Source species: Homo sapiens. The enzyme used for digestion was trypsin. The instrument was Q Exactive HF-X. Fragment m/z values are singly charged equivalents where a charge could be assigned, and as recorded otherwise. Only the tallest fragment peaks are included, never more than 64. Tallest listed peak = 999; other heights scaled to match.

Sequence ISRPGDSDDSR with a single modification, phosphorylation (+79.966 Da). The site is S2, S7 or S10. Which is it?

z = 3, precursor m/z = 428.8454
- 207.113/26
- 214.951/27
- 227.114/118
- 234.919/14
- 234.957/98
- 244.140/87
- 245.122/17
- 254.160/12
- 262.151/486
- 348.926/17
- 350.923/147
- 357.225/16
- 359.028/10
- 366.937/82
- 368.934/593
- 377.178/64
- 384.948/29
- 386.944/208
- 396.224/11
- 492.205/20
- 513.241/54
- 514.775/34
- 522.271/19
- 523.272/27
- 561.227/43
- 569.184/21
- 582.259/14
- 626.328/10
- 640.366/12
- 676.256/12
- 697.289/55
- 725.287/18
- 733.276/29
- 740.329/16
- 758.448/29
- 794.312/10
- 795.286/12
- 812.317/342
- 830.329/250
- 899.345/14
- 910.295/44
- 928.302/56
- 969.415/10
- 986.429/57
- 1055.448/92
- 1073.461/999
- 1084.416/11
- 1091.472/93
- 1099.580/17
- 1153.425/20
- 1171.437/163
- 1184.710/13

The peptide is ISRPGDS[Phospho]DDSR, with the modification on S7. Fits S7, not S10: y2 at 262.151, y3 at 377.178 and y4 at 492.205. The ions b3 at 357.225, b6 at 626.328 and y8 at 928.302 fit S7 and not S2.

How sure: 0.99
Assignments:
ion	m/z
y2-H2O	244.140
y2-NH3	245.122
internal RP	254.160
y2	262.151
b3	357.225
y3	377.178
y4	492.205
y5-H3PO4	561.227
b6	626.328
y6-H3PO4	676.256
y7-H3PO4	733.276
y8-H3PO4	830.329
y8-H2O	910.295
y8	928.302
y9-H3PO4	986.429
y10-H3PO4	1073.461
y10-H2O	1153.425
y10	1171.437